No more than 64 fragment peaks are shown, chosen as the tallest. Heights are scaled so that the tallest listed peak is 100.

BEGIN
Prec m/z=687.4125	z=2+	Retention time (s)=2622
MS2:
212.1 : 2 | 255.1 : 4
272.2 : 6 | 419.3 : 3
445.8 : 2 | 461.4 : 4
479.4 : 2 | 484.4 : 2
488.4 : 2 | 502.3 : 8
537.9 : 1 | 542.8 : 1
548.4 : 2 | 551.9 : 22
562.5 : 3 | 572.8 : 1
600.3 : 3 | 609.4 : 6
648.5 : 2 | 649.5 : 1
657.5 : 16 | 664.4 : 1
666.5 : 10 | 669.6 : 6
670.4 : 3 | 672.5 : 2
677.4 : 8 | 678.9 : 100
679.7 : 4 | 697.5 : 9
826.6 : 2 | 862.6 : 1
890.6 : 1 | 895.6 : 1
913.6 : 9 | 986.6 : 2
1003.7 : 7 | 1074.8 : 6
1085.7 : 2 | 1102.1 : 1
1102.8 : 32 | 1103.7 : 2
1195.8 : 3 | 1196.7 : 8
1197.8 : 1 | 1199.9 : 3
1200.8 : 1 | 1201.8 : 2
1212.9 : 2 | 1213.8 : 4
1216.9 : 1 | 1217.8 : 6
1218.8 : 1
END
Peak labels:
y2	272.2
y6	697.5
y8	913.6
b1	461.4
b3	677.4
b5	890.6
b6	1003.7
b6²⁺	502.3
b7	1102.8
b7²⁺	551.9
b8	1199.9
y2-NH3	255.1
a7	1074.8
b7 iso1	1103.7
b8 iso1	1200.8
Best candidate: (tmtpro)-RSENVLVPR
Confidence in the match: 99%
Other contenders: none found
PTMs: a TMTpro tag on the N-terminus
Monoisotopic mass: 1372.8111 Da
Precursor mass error: -0.5 ppm
From protein: Hydroxyacid dehydrogenase (DEJ46_29245, A0A5P2AYE0)
Taxon: Streptomyces venezuelae
Residues the ladder does not order: S2-E3, N4-V5

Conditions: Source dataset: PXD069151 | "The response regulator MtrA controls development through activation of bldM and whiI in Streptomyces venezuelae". The sample was sourced from Streptomyces venezuelae. Sample details: strain: NRRL B-65442; material: mycelium from agar colonies; time: 5 days; mixed channels: wild type and mtrA deletion, each on MYM agar and R2YE agar; genome: NZ_CP018074.1. Proteins were digested with trypsin. Precursors were fragmented using CID; instrument: Orbitrap Eclipse. Expect fragment mass errors of up to 0.5 m/z.